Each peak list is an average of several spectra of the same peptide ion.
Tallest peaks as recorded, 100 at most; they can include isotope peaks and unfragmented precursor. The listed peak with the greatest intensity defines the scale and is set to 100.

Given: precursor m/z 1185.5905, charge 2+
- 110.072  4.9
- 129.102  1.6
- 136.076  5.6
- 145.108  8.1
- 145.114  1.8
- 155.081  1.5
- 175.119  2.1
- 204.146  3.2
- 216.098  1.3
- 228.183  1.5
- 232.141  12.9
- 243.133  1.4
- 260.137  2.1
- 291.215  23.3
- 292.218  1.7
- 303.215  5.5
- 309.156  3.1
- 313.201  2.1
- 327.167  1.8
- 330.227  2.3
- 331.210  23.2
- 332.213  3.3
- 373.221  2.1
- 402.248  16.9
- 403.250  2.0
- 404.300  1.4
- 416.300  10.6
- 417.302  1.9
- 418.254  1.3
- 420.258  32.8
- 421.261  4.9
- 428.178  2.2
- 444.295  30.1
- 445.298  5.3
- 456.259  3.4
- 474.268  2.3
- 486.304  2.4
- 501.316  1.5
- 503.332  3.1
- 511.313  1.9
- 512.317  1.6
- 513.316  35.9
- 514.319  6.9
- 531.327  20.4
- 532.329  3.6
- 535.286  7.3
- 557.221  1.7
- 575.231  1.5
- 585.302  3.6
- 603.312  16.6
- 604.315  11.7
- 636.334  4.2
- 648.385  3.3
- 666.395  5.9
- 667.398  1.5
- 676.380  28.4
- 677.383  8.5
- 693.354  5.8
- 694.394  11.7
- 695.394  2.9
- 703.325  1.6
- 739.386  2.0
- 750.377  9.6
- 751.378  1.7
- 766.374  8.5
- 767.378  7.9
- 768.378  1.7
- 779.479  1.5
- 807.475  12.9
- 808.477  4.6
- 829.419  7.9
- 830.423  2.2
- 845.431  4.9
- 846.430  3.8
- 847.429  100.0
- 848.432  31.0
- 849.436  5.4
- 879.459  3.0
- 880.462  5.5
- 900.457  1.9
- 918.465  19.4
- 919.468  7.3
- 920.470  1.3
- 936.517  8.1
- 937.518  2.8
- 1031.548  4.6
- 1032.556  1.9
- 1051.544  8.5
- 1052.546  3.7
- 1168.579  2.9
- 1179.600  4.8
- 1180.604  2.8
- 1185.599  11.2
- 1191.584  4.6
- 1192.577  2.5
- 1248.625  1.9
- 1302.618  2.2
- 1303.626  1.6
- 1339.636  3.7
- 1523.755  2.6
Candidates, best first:
1) (+144.10)-SVLSYLEDQC(+57.02)LAPGGTDEK(+144.10) | almost certain
Modifications: an iTRAQ 4-plex tag on the N-terminus, carbamidomethylation on C10 and an iTRAQ 4-plex tag on K19 | Calculated monoisotopic mass: 2369.1664 Da | Explained intensity: 84% | Bonds covered: 18 of 18 | From protein: Myosin-A (MyoA, Q8IDR3) | Species: Plasmodium falciparum
Peak annotations:
m/z 291.22: y_1
m/z 420.26: y_2
m/z 535.29: y_3
m/z 636.33: y_4
m/z 693.35: y_5
m/z 750.38: y_6
m/z 847.43: y_7
m/z 918.47: y_8
m/z 1031.55: y_9
m/z 1191.58: y_10
m/z 232.14: b_1
m/z 331.21: b_2
m/z 444.30: b_3
m/z 531.33: b_4
m/z 694.39: b_5
m/z 807.48: b_6
m/z 936.52: b_7
m/z 1051.54: b_8
m/z 1179.60: b_9
m/z 1339.64: b_10
m/z 1523.76: b_12
m/z 402.25: y_2-H2O
m/z 829.42: y_7-H2O
m/z 900.46: y_8-H2O
m/z 1302.62: y_11-NH3
m/z 313.20: b_2-H2O
m/z 513.32: b_4-H2O
m/z 676.38: b_5-H2O
m/z 204.15: a_1
m/z 303.22: a_2
m/z 416.30: a_3
m/z 503.33: a_4
m/z 666.40: a_5
m/z 779.48: a_6
m/z 1185.60: p++
m/z 155.08: internal PG
m/z 216.10: internal GGT
m/z 243.13: internal LE
m/z 428.18: internal PGGTD
m/z 557.22: internal PGGTDE
m/z 136.08: imm Y
m/z 145.11: intact tag
m/z 292.22: y_1 13C
m/z 332.21: b_2 13C
m/z 403.25: y_2-H2O 13C
m/z 417.30: a_3 13C
m/z 421.26: y_2 13C
m/z 445.30: b_3 13C
m/z 514.32: b_4-H2O 13C
m/z 532.33: b_4 13C
m/z 667.40: a_5 13C
m/z 677.38: b_5-H2O 13C
m/z 695.39: b_5 13C
m/z 751.38: y_6 13C
m/z 808.48: b_6 13C
m/z 830.42: y_7-H2O 13C
m/z 848.43: y_7 13C
m/z 849.44: y_7 13C2
m/z 919.47: y_8 13C
m/z 920.47: y_8 13C2
m/z 937.52: b_7 13C
m/z 1032.56: y_9 13C
m/z 1052.55: b_8 13C
m/z 1180.60: b_9 13C
m/z 1192.58: y_10 13C
m/z 1303.63: y_11-NH3 13C

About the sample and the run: Species of origin: Plasmodium falciparum. Peptide fragmentation: HCD.